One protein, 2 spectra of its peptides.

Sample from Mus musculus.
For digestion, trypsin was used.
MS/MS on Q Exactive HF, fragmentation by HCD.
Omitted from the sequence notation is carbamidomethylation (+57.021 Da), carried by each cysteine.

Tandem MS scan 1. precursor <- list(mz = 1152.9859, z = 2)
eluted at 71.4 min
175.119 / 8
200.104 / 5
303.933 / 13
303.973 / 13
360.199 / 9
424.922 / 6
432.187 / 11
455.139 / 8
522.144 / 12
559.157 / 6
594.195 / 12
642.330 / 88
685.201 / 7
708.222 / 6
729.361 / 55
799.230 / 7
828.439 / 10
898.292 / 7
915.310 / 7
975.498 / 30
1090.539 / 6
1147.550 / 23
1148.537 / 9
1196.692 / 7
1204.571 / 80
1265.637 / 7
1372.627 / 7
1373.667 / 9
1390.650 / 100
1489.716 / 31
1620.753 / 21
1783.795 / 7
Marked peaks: 175.119 y1, 360.199 y3, 642.330 y6, 729.361 y7, 828.439 y8, 975.498 y9, 1090.539 y10, 1147.550 y11, 1204.571 y12, 1390.650 y13, 1489.716 y14, 1620.753 y15, 1783.795 y16, 522.144 b4, 685.201 b5, 915.310 b7, 1372.627 y13-H2O, 799.230 b6-NH3, 898.292 b7-NH3, 455.139 int(CYM)
Assignment: CSNCYMVWGGDFVSPGQQGR
Probability: 0.99

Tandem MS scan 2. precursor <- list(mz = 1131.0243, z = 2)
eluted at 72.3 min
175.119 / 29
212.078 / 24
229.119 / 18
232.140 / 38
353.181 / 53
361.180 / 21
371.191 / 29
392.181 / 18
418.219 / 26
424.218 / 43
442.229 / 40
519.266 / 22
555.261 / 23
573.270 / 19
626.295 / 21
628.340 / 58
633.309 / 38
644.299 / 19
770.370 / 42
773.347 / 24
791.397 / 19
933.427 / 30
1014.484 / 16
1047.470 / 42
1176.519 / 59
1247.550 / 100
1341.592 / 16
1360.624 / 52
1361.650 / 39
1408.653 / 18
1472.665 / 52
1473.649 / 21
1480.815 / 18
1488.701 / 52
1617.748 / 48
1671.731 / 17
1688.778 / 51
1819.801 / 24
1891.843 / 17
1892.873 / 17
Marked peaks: 175.119 y1, 232.140 y2, 418.219 y3, 519.266 y4, 633.309 y5, 770.370 y6, 933.427 y7, 1047.470 y8, 1176.519 y9, 1247.550 y10, 1360.624 y11, 1488.701 y12, 1617.748 y13, 1688.778 y14, 1819.801 y15, 371.191 b3, 442.229 b4, 573.270 b5, 644.299 b6, 773.347 b7, 1014.484 b9, 1671.731 y14-NH3, 353.181 b3-H2O, 424.218 b4-H2O, 555.261 b5-H2O, 626.295 b6-H2O, 1473.649 b13-H2O
Assignment: ELQAMAEQLAENYHNTWGR
Probability: 0.99

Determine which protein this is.
Ryanodine receptor 1 (Ryr1, E9PZQ0).